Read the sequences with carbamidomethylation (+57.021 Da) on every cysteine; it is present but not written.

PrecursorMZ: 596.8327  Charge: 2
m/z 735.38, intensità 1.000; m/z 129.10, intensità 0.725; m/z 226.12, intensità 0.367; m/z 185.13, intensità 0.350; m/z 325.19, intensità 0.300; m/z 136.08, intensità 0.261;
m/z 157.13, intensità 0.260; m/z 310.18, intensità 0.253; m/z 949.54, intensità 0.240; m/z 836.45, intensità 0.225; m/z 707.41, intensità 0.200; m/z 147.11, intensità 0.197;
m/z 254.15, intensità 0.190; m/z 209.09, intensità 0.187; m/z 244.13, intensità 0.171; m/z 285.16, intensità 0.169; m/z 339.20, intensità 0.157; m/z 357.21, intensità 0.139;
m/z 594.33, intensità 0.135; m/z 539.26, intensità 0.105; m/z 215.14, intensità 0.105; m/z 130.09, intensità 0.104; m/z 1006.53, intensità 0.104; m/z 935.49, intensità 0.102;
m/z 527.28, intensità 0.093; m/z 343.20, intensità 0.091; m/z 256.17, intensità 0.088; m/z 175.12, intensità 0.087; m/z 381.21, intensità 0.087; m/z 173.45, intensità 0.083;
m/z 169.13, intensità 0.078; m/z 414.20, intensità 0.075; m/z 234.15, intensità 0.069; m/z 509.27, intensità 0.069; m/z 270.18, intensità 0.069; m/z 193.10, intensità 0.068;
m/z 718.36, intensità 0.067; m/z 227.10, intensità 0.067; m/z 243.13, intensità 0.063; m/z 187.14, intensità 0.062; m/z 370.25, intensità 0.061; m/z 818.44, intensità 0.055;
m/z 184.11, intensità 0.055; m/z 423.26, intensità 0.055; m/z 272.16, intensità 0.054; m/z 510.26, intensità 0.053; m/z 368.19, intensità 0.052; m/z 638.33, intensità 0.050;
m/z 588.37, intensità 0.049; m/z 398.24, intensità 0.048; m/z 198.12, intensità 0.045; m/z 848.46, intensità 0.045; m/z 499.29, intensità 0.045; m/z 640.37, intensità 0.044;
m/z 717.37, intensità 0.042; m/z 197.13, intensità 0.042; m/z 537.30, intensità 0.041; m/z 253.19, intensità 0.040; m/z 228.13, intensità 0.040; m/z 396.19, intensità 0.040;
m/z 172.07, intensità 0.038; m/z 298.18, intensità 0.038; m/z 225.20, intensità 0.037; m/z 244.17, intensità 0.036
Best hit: DKLELGNIYK, possible / DKLEIGNIYK, possible
The sequence fits with Ile and with Leu.
Peak labels, taking the likeliest candidate: 147.11 is y1 | 310.18 is y2 | 423.26 is y3 | 537.30 is y4 | 594.33 is y5 | 707.41 is y6 | 836.45 is y7 | 949.54 is y8 | 244.13 is b2 | 357.21 is b3 | 129.10 is y1-H2O | 130.09 is y1-NH3 | 818.44 is y7-H2O | 226.12 is b2-H2O | 227.10 is b2-NH3 | 339.20 is b3-H2O | 285.16 is int(LGN) | 398.24 is int(LGNI) | 414.20 is int(ELGN) | 136.08 is Imm-Y

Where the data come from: Material from Fusobacterium nucleatum subsp. nucleatum ATCC 23726 was analysed. Experimental condition: strain: ATCC 23726; material: cells; genome: NZ_CP028109.1. Peptides were produced with trypsin as the protease. Acquired on Orbitrap Fusion with HCD.